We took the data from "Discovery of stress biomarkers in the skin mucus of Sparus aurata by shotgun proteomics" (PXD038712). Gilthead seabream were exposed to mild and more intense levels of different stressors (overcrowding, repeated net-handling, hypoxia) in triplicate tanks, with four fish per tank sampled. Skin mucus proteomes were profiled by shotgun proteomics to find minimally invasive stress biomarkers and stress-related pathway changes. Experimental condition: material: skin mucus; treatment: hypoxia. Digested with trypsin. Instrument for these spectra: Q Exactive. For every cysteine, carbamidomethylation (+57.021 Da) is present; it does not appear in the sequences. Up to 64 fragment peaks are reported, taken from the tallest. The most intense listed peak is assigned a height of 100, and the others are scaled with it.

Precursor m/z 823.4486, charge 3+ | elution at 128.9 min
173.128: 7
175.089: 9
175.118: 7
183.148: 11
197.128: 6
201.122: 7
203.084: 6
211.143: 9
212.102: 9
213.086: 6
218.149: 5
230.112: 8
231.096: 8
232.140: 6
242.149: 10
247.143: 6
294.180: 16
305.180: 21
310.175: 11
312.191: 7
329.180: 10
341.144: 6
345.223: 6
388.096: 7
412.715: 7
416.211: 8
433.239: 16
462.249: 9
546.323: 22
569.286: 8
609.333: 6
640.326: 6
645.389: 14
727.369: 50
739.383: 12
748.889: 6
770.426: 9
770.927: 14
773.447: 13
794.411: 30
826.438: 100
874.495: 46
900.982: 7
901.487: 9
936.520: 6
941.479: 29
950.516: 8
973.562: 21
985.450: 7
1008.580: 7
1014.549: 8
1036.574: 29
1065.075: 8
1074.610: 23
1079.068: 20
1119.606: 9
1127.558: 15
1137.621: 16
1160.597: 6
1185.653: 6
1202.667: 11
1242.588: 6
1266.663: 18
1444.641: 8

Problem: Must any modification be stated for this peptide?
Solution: None to report.

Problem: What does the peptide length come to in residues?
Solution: The peptide has 23 residues.

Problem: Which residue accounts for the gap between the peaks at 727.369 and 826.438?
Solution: The residue mass of valine (V) is 99.068, which matches the gap of 99.069.

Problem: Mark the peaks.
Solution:
218.149 y2 +AK
305.180 y3 +S
433.239 y4 +Q
546.323 y5 +L
645.389 y6 +V
773.447 y7 +Q
874.495 y8 +T
973.562 y9 +V
1074.610 y10 +T
1202.667 y11 +Q
727.369 b7
826.438 b8 +V
462.249 b9++ +P
1036.574 b10 +L
1137.621 b11 +T
1266.663 b12 +E
201.122 y2-NH3
416.211 y4-NH3
1119.606 b11-H2O
739.383 b14-H2O++
1008.580 a10
183.148 internal PL-CO
197.128 internal VP
211.143 internal PL
212.102 internal QT-H2O
213.086 internal TE-H2O
230.112 internal QT
231.096 internal TE
242.149 internal LQ
294.180 internal PLT-H2O
312.191 internal PLT
329.180 internal QTV

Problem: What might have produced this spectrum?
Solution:
#1 VALRGDDVPLTEQTVTQVLQSAK | 99%

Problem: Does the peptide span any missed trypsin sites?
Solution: n = 1; after R4.

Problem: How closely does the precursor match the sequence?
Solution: Using the theoretical m/z of 823.4500, one obtains an error of -1.7 ppm.